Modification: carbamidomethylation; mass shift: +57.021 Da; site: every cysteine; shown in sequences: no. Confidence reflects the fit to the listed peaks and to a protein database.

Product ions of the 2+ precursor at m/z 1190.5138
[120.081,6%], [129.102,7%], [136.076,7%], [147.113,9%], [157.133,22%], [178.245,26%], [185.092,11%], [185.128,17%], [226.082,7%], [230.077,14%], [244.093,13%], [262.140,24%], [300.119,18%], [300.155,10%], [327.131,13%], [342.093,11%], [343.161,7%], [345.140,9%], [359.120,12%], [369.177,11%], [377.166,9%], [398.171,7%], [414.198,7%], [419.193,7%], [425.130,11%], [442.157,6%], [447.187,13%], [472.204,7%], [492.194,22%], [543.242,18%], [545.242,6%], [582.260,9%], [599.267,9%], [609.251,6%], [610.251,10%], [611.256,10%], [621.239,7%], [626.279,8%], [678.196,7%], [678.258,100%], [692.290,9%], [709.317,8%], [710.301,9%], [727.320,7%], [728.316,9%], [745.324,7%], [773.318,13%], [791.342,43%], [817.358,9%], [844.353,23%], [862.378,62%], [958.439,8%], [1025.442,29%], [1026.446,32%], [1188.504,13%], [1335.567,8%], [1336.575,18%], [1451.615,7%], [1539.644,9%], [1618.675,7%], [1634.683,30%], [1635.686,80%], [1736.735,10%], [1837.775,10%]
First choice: ALDSETTPNDFYYAIGEDDDK at M+1, fairly high, 90%
Modifications: none; Intensity explained: 52%
Ions assigned: immonium F at 120.081; y1-H2O at 129.102; immonium Y at 136.076; y1 at 147.113; a2 at 157.133; b2 at 185.128; int. ND at 230.077; y2 at 262.140; b3 at 300.155; int. PND at 327.131; b4-H2O at 369.177; y3 at 377.166; int. YYA at 398.171; int. TTPN at 414.198; y4 at 492.194; int. FYYA at 545.242; b6-H2O at 599.267; y5 at 621.239; y6 at 678.258; y7 at 791.342; y8 at 862.378; y9 at 1025.442; b10-H2O at 1026.446; y10 at 1188.504; y11 at 1335.567; b12-H2O at 1336.575

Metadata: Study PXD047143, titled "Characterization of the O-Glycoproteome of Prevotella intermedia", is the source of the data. Biological source: Prevotella intermedia ATCC 25611 = DSM 20706. Conditions of this sample: strain: ATCC 25611. The digestion used trypsin. Recorded on Orbitrap Fusion Lumos.